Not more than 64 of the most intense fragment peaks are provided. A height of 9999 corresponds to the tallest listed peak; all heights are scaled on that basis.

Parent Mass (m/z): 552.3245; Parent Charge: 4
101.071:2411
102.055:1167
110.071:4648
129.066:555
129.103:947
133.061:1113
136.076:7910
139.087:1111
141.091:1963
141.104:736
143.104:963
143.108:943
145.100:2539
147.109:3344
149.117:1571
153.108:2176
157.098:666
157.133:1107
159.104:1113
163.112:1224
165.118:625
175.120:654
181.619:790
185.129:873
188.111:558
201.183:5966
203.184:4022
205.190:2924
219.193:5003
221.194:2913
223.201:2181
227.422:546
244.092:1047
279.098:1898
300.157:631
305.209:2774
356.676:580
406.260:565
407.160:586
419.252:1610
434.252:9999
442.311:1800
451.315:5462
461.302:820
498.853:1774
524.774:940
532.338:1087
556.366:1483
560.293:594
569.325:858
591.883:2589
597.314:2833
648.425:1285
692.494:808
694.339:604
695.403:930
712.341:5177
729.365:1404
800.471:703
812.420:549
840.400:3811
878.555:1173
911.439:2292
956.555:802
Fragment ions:
y1 +K(+304.21): 451.315
y2 2+ +K(+304.21): 442.311
y3 2+ +L: 498.853
y4 2+ +D: 556.366
y5 2+ +A: 591.883
y6 2+ +L: 648.425
b1 +(+304.21)-E: 434.252
b2 +Y: 597.314
b3 +D: 712.341
b4 +Q: 840.400
b5 +A: 911.439
a1: 406.260
a2: 569.325
imm(Q): 101.071
imm(E): 102.055
imm(Y): 136.076
cleaved tag: 305.209
Top candidate: (+304.21)-EYDQALADLK(+304.21)K(+304.21)
Confidence: almost certain, 99%
Modified residues: an iTRAQ 8-plex tag on the N-terminus, an iTRAQ 8-plex tag on K10 and an iTRAQ 8-plex tag on K11
Error: -3.8 ppm
Bonds covered: 10 of 10
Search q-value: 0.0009
Protein: Peptidyl-prolyl cis-trans isomerase D (PPID, A0A452E5T3)
Position in protein: 322-332
Protein's organism: Capra hircus
Stretches of unproven order: none

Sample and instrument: Sample organism: Capra hircus. Conditions of this sample: strain: Anhui white goat; material: ovary; itraq mix: prepubertal and pubertal ovaries. Digestion protease: trypsin. The instrument was Q Exactive HF.